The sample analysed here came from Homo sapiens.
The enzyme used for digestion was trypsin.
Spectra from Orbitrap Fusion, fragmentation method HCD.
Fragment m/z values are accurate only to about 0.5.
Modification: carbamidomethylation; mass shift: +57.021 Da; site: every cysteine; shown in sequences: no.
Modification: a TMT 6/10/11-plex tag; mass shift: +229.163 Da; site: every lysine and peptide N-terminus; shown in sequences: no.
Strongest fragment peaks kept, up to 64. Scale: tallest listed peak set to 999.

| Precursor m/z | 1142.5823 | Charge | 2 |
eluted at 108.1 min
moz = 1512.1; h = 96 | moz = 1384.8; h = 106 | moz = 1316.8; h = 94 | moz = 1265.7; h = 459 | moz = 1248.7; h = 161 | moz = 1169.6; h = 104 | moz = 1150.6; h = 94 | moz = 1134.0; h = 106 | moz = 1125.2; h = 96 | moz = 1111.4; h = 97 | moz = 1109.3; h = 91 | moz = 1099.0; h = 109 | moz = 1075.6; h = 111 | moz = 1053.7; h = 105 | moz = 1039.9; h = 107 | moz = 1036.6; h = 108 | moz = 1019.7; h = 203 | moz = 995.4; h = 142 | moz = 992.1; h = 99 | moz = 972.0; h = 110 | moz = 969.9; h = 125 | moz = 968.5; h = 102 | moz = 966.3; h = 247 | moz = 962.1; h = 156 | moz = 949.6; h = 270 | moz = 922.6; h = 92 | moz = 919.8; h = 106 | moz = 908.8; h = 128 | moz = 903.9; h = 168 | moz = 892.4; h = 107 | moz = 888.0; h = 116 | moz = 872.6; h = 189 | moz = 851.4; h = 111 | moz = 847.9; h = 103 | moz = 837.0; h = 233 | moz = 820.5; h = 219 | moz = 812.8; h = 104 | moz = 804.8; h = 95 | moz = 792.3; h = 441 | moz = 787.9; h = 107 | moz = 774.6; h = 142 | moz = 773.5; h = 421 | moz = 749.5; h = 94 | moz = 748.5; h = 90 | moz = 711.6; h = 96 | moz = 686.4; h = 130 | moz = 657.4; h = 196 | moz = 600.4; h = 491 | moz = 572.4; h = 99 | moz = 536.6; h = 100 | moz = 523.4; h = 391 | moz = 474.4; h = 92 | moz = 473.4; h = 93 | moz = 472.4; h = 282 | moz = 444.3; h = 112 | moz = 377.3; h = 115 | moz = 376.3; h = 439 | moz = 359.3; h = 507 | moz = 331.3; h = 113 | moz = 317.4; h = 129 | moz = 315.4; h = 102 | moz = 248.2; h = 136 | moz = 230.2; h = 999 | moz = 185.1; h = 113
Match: ELQGYESNDFVSYFK
Reliability: 99%
Elemental formula: C100[13C]8H156N20[15N]2O32 | Calculated mass: 2283.1465 Da | Mass error: +1.5 ppm | Cleavages seen: 14 of 14 | Observed mass: 2283.150 Da | Residues the ladder does not order: none
Assigned peaks: 376.3 -> y1, 523.4 -> y2, 686.4 -> y3, 773.5 -> y4, 872.6 -> y5, 1019.7 -> y6, 1248.7 -> y8, 359.3 -> b1, 472.4 -> b2, 600.4 -> b3, 657.4 -> b4, 820.5 -> b5, 949.6 -> b6, 1036.6 -> b7, 1150.6 -> b8, 1265.7 -> b9, 331.3 -> a1, 444.3 -> a2, 572.4 -> a3, 377.3 -> y1 13C, 473.4 -> b2 13C, 774.6 -> y4 13C